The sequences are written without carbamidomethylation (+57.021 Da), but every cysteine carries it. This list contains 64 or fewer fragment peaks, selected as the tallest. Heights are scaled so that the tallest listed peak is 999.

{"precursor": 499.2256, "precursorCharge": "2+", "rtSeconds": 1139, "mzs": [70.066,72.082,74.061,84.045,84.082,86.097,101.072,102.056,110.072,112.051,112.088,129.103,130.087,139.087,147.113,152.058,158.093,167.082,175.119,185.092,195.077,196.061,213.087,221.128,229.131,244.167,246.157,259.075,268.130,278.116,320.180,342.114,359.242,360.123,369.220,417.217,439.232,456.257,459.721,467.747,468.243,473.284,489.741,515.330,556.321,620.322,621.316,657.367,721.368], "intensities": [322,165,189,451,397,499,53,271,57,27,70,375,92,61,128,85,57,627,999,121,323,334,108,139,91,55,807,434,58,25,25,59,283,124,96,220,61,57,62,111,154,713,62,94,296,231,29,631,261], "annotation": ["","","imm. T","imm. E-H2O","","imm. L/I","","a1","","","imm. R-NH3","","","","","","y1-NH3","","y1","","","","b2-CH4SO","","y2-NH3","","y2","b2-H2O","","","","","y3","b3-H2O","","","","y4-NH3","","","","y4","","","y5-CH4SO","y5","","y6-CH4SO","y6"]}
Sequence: EM[+15.9949]TM[+15.9949]NIAR
Conf.: 0.99
Modified residues: oxidation on M2 and oxidation on M4
Elemental formula: C38H68N12O15S2
Calculated monoisotopic mass: 996.4369 Da
Bond coverage: 6 of 7
Protein: phenylalanine--tRNA ligase (LMXM_19_1040, E9AS55)
Position in protein: 324-331
Taxon: Leishmania mexicana
Measured neutral mass: 996.437 Da
Order not shown by the fragments: E1-M2

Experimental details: Sample from Leishmania mexicana MHOM/GT/2001/U1103. Experimental condition: run type: fraction series; time: promastigote stage; material: deflagellated cell bodies; extract: detergent-soluble (1% octylglucoside supernatant); fraction: gel slice 3. The protease here was trypsin. The peptides were measured on Q Exactive.